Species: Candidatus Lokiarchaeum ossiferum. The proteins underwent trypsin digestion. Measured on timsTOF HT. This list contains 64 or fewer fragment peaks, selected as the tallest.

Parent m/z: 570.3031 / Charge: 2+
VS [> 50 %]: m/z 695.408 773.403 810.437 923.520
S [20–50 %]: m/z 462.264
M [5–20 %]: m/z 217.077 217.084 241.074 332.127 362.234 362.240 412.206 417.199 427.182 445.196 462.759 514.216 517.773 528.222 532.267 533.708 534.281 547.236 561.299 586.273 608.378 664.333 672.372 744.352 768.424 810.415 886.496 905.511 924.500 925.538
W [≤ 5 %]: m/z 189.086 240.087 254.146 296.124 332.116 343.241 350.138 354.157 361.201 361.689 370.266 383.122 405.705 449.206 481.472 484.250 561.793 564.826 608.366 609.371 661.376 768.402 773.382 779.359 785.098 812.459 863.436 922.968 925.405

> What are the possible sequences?
1. SELDSFVSKK, 0.99

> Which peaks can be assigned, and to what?
ion	m/z
y3+	362.240
y5+	608.378
y6+	695.408
y7+	810.437
y8+	923.520
y8++	462.264
b2+	217.084
b4+	445.196
y8-H2O+	905.511
b4-H2O+	427.182
b5-H2O+	514.216
a2+	189.086
a4+	417.199
parent-H2O++	561.299
parent-NH3++	561.793
DSFV internal	449.206

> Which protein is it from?
Transcription regulator TrmB N-terminal domain-containing protein (NEF87_001274, A0ABY6HQY6), residues 541 to 550.